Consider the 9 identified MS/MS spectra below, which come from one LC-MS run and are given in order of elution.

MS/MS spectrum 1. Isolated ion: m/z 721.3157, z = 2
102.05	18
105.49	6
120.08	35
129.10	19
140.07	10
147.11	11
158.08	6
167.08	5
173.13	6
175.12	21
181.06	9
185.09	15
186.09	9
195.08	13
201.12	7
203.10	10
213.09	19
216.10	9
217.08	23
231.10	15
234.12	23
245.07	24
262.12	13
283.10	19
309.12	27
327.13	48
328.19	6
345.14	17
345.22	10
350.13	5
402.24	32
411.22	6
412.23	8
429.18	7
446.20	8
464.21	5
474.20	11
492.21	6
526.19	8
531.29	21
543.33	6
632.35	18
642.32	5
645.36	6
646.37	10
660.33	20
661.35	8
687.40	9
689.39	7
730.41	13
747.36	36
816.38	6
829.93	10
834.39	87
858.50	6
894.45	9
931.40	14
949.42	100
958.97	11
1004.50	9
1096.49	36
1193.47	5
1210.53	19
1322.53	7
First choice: ETNFDSSEEGGLR via the M+1 peak
Confidence: 99%
Molecular formula: C58H89N17O26
Interpreted peaks: a1 (102.05), F immonium (120.08), y1 (175.12), a2 (203.10), b2-H2O (213.09), int. TN (216.10), int. SE (217.08), b2 (231.10), int. NF-CO (234.12), int. NF (262.12), b3-H2O (327.13), b3 (345.14), y3 (345.22), int. FDS (350.13), y4 (402.24), a4 (464.21), b4-H2O (474.20), b4 (492.21), y5 (531.29), y6-H2O (642.32), y6 (660.33), y7 (747.36), y8-H2O (816.38), y8 (834.39), y9-H2O (931.40), y9 (949.42), y10 (1096.49), y11 (1210.53)

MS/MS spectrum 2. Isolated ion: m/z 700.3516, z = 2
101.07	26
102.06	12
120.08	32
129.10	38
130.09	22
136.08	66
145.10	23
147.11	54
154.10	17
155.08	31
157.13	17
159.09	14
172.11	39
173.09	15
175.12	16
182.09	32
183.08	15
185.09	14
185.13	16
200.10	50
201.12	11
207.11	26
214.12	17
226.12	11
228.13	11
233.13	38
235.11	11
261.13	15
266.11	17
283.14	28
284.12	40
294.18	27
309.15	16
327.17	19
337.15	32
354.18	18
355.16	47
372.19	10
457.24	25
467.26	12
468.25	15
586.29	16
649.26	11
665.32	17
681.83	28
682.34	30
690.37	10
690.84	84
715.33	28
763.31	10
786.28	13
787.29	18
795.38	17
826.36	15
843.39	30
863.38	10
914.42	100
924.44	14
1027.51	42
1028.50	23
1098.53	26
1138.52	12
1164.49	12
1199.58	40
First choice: QATALAQEEYFK via the M+1 peak
Confidence: 99%
Molecular formula: C63H95N15O21
Interpreted peaks: a1 (101.07), E immonium (102.06), F immonium (120.08), y1-H2O (129.10), y1-NH3 (130.09), Y immonium (136.08), int. AT-CO (145.10), y1 (147.11), int. AT-H2O (155.08), int. AL-CO (157.13), a2 (172.11), int. AT (173.09), b2-H2O (182.09), b2-NH3 (183.08), int. AL (185.13), b2 (200.10), b3-H2O (283.14), b3-NH3 (284.12), y2 (294.18), b4-H2O (354.18), b4-NH3 (355.16), b4 (372.19), y3 (457.24), b5-H2O (467.26), b5-NH3 (468.25), y4 (586.29), prec-H2O^2 (690.84), y5 (715.33), y6-NH3 (826.36), y6 (843.39), y7 (914.42), b9-H2O (924.44), y8 (1027.51), y9 (1098.53), y10 (1199.58)

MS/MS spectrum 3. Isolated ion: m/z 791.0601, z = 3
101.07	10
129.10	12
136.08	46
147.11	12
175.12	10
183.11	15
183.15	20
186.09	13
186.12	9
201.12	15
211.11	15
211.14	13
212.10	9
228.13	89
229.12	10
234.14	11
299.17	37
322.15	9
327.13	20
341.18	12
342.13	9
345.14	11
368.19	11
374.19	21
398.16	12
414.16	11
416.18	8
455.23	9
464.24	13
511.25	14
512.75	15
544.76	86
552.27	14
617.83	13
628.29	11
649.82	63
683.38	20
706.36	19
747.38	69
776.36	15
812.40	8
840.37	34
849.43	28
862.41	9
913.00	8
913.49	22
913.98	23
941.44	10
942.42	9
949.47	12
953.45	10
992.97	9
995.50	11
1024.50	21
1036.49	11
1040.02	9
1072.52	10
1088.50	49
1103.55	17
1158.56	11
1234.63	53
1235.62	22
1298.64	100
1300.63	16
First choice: INASSAADQTIPLPEDPKAEM[Oxidation]R via the M+1 peak
Confidence: 99%
Molecular formula: C99H164N28O37S
Interpreted peaks: Q immonium (101.07), y1 (175.12), int. IP-CO (183.15), int. NA (186.09), b2-NH3 (211.11), int. IP (211.14), b2 (228.13), b3 (299.17), y2 (322.15), int. DQT-H2O (327.13), int. DPK (341.18), int. PED (342.13), int. DQT (345.14), b4-H2O (368.19), y6^2 (374.19), int. ADQT (416.18), b5-H2O (455.23), y9-CH4SO^2 (512.75), y9^2 (544.76), int. PLPED (552.27), y11-CH4SO^2 (617.83), y11^2 (649.82), y6-CH4SO (683.38), y12^2 (706.36), y6 (747.38), y14-NH3^2 (812.40), y7 (862.41), b10-H2O (941.44), b10-NH3 (942.42), y17^2 (949.47), y9-CH4SO (1024.50), y19^2 (1036.49), b11 (1072.52), y9 (1088.50), y11-CH4SO (1234.63), y11 (1298.64)

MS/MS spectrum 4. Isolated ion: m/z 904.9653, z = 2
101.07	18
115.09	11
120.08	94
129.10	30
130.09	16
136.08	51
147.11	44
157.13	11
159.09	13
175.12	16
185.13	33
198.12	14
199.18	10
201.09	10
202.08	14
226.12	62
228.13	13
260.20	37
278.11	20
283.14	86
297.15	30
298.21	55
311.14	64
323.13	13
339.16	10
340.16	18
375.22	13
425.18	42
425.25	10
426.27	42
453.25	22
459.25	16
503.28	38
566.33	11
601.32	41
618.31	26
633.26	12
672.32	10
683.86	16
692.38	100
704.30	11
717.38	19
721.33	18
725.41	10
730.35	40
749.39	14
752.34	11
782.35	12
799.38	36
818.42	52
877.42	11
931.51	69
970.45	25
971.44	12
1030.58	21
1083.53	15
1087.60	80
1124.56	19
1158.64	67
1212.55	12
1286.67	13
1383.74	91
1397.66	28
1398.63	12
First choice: FYNPQAGVITVDGADIK via the M+1 peak
Confidence: 99%
Molecular formula: C82H126N20O26; Organism: Marchantia polymorpha
Interpreted peaks: Q immonium (101.07), F immonium (120.08), y1-H2O (129.10), y1-NH3 (130.09), Y immonium (136.08), y1 (147.11), int. PQ-CO (198.12), int. PQ (226.12), int. AGV (228.13), y2 (260.20), int. YN (278.11), a2 (283.14), int. PQA (297.15), b2 (311.14), int. NPQ (340.16), y3 (375.22), b3 (425.18), int. PQAGV (453.25), y5 (503.28), int. PQAGVI (566.33), y6 (618.31), b5-NH3 (633.26), y14-NH3^2 (683.86), y14^2 (692.38), b6-NH3 (704.30), b6 (721.33), y15^2 (749.39), y8 (818.42), b8 (877.42), y9 (931.51), y10 (1030.58), y11 (1087.60), y12 (1158.64), y14 (1383.74)

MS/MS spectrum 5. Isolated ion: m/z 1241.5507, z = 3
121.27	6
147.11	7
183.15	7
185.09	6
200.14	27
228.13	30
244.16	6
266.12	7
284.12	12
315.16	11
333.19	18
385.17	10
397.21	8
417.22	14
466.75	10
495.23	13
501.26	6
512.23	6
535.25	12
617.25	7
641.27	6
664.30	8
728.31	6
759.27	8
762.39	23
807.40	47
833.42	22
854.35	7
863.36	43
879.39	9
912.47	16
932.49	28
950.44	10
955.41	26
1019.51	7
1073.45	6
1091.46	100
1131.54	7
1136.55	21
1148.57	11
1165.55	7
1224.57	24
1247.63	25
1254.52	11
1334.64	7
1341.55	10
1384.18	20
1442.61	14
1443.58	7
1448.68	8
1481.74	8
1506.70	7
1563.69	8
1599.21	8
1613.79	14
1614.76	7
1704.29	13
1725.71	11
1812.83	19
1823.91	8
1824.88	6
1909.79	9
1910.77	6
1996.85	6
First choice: HQQTPAVAVSEVSFTDDPSPGETSYPDNTESDWK via the M+1 peak
Confidence: 99%
Molecular formula: C160H233N41O62
Interpreted peaks: y1 (147.11), int. PS (185.09), b2 (266.12), int. PGE (284.12), y2 (333.19), int. PGET (385.17), b8^2 (417.22), b9^2 (466.75), b4 (495.23), b10-H2O^2 (501.26), y4 (535.25), y5 (664.30), b7 (762.39), b8 (833.42), y15-H2O^2 (854.35), y15^2 (863.36), y7 (879.39), b9 (932.49), y17^2 (955.41), y9-H2O (1073.45), y9 (1091.46), b11-NH3 (1131.54), b11 (1148.57), b12 (1247.63), y10 (1254.52), y11 (1341.55), y12 (1442.61), b14 (1481.74), y15 (1725.71), b17 (1812.83), y17 (1909.79)

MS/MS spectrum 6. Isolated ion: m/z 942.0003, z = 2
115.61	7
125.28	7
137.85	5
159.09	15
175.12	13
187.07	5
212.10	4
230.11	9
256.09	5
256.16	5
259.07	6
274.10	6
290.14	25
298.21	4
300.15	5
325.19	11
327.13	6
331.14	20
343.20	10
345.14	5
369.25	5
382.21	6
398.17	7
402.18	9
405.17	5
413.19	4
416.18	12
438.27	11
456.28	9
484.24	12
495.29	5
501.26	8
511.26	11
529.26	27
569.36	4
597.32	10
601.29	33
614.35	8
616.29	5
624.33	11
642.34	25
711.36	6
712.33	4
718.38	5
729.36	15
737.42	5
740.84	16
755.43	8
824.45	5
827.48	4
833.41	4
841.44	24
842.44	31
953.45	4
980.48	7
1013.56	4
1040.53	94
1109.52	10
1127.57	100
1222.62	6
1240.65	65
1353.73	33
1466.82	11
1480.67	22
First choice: GESAALLLSPTLQPVDDR via the M+1 peak
Confidence: 99%
Molecular formula: C81H136N22O29; Organism: Marchantia polymorpha
Interpreted peaks: int. SAA-H2O (212.10), int. SAA (230.11), b3-H2O (256.09), int. AAL (256.16), b3 (274.10), y2 (290.14), int. QPV (325.19), b4-H2O (327.13), int. TLQ (343.20), b4 (345.14), int. AALL (369.25), b5-H2O (398.17), y3 (405.17), b5 (416.18), int. LQPV (438.27), a6 (501.26), b6 (529.26), y5 (601.29), a7 (614.35), b7-H2O (624.33), b7 (642.34), y6-NH3 (712.33), b8-H2O (737.42), b8 (755.43), b9-H2O (824.45), y9 (1040.53), y10 (1127.57), y11 (1240.65), y12 (1353.73), y13 (1466.82)

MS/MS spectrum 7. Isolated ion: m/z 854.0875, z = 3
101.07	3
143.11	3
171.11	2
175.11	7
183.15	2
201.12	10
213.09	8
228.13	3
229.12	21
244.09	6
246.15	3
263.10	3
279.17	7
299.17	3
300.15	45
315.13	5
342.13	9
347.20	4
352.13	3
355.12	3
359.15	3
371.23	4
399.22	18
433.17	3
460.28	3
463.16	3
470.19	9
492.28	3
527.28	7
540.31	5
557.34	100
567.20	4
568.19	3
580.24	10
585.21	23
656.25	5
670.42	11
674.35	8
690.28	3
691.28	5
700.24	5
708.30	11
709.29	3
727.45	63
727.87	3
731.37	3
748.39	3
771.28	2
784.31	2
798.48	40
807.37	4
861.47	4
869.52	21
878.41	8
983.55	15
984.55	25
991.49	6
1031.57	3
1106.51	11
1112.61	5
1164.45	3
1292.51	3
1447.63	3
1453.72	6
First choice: DLAVQFGM[Oxidation]LDPDEQDAAGIPLTAR via the M+1 peak
Confidence: 99%
Molecular formula: C110H175N29O39S; Organism: Marchantia polymorpha
Interpreted peaks: a2 (201.12), int. DP (213.09), int. VQ (228.13), b2 (229.12), int. QD (244.09), y5^2 (279.17), int. AVQ (299.17), b3 (300.15), int. QDA (315.13), int. PDE (342.13), y3 (347.20), int. FGM[Oxidation] (352.13), a4 (371.23), b4 (399.22), int. GM[Oxidation]LD (433.17), y4 (460.28), int. PDEQ (470.19), b5 (527.28), y5-NH3 (540.31), y5 (557.34), int. PDEQD (585.21), int. PDEQDA (656.25), y6 (670.42), b6 (674.35), y7 (727.45), b7 (731.37), y8 (798.48), y9 (869.52), b8 (878.41), y10 (984.55), b9 (991.49), b10 (1106.51), y11 (1112.61), b13 (1447.63), y14 (1453.72)

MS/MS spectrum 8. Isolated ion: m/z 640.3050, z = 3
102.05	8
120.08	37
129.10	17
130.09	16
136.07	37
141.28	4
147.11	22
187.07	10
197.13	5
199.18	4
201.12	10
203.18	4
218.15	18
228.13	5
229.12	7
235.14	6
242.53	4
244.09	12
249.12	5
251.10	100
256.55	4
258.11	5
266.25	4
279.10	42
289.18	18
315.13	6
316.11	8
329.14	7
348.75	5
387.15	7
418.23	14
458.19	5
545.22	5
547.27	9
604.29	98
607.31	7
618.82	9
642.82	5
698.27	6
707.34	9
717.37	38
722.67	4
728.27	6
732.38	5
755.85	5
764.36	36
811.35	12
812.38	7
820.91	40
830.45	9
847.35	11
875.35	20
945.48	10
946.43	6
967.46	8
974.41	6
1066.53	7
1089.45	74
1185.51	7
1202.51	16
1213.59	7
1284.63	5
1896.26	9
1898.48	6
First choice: DYLNEAFVDLLGEEAAK and a sodium ion in place of a proton (+21.982 Da), position not fixed by the fragments
Confidence: 90%
Interpreted peaks: E immonium (102.05), F immonium (120.08), y1-H2O (129.10), y1-NH3 (130.09), Y immonium (136.07), y1 (147.11), int. GE (187.07), y2-NH3 (201.12), y2 (218.15), int. LN (228.13), int. NE (244.09), a2 (251.10), b2 (279.10), y3 (289.18), int. NEA (315.13), int. GEE (316.11), int. GEEA (387.15), y4 (418.23), y5 (547.27), y6 (604.29), y11^2 (607.31), y12^2 (642.82), y13^2 (707.34), y7 (717.37), y14-NH3^2 (755.85), y14^2 (764.36), y15-NH3^2 (812.38), y15^2 (820.91), y8 (830.45), y9 (967.46), y10 (1066.53), b9 (1089.45), b10-NH3 (1185.51), b10 (1202.51), y11 (1213.59), y12 (1284.63)

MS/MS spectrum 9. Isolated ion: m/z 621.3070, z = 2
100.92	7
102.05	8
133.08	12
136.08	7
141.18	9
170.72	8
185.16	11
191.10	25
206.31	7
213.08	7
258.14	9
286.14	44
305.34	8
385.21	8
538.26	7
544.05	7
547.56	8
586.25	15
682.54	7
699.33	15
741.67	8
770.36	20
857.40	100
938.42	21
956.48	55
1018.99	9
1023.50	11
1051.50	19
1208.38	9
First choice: GDIVSAIMELTA + a sodium ion in place of a proton (+21.982 Da) (site open)
Confidence: 90%
Organism: Marchantia polymorpha
Interpreted peaks: y2 (191.10), a3 (258.14), b3 (286.14), b4 (385.21), y5 (586.25), y6 (699.33), y7 (770.36), y8 (857.40), b9 (938.42), y9 (956.48), a10 (1023.50), b10 (1051.50)

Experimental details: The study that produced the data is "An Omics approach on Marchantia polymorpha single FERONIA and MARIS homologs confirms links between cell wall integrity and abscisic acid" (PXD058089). Sample organism: Marchantia polymorpha. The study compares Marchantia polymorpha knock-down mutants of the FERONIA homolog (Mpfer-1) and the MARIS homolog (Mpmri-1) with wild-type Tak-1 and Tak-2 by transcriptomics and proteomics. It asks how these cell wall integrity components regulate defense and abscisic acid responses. Sample details: run type: fraction series; material: thallus with rhizoids; pooled conditions: Tak-1, Tak-2, Mpfer-1, Mpmri-1; extract: strong cation exchange fractionation; fraction: SCX fraction 5. The digestion used trypsin. Fragmentation: HCD; instrument: Q Exactive Plus.